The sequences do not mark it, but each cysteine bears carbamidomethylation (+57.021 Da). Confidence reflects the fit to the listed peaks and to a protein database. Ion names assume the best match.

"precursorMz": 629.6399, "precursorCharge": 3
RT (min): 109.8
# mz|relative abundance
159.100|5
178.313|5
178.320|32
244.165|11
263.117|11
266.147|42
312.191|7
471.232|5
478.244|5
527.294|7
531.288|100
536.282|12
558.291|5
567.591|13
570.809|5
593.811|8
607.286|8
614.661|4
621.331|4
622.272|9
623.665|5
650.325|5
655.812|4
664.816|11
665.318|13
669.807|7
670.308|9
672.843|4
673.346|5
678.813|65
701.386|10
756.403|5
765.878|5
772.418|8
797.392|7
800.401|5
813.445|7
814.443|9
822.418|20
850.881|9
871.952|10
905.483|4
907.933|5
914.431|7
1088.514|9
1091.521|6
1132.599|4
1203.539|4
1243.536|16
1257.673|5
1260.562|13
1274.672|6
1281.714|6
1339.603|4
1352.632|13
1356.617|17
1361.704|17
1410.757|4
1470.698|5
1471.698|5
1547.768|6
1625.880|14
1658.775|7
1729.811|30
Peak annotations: [(159.100, "z1"), (266.147, "y5++"), (531.288, "y5"), (536.282, "c5"), (650.325, "c6"), (701.386, "y7"), (797.392, "c7"), (800.401, "z8"), (1088.514, "c9"), (1091.521, "z10"), (1203.539, "c10"), (1243.536, "b11"), (1260.562, "c11"), (1339.603, "b12-NH3"), (1352.632, "z12"), (1356.617, "b12"), (1470.698, "c13"), (1471.698, "c13 isotope"), (1658.775, "c15"), (1729.811, "c16")]
Hits:
* GFSINNFQYDGIPSTAR [0.99]
Intensity explained: 44%; Bond coverage: 10 of 16; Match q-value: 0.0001

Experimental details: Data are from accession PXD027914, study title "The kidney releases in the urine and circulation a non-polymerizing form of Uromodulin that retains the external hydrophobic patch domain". Conditions of this sample: organism: Homo sapiens; method: Orbitrap Fusion Lumos, trypsin digest, EThcD. Peptides were generated by digestion with trypsin. The spectra were recorded with EThcD fragmentation.